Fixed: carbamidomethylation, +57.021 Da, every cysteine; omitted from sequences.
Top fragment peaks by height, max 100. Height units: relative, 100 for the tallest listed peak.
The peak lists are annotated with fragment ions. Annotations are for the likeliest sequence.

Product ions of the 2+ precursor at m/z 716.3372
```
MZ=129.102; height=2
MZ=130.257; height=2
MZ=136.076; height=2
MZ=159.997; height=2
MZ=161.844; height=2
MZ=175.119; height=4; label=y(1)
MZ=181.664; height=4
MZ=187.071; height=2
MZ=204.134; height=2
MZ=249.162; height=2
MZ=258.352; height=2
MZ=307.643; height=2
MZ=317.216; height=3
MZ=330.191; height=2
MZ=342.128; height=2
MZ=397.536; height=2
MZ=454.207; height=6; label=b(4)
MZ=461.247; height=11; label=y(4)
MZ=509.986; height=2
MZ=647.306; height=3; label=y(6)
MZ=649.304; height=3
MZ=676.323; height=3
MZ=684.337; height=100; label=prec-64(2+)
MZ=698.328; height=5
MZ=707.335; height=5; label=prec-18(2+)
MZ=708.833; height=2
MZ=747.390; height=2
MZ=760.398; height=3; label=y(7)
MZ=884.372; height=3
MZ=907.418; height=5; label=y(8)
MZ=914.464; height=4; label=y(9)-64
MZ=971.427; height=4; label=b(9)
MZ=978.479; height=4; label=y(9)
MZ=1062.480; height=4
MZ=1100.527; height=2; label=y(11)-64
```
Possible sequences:
1. (-17.03)-QRADAM(+15.99)LADAQSR (confidence 99%)
Modified residues: cyclisation to pyroglutamate on the N-terminus and oxidation on M6
Formula: C56H94N20O22S
Monoisotopic mass: 1430.6572 Da
Precursor mass error: +1.8 ppm
Share of listed intensity explained: 73%
Organism: Mycobacterium tuberculosis
Observed mass: 1430.660 Da
Stretches of unproven order: Q1-D4, A8-D9, A10-S12

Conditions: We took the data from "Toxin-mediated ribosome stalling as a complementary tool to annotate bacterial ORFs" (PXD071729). The sample was obtained from Mycobacterium tuberculosis H37Rv. Digested with trypsin. The mass spectrometer used for acquisition was Orbitrap Eclipse.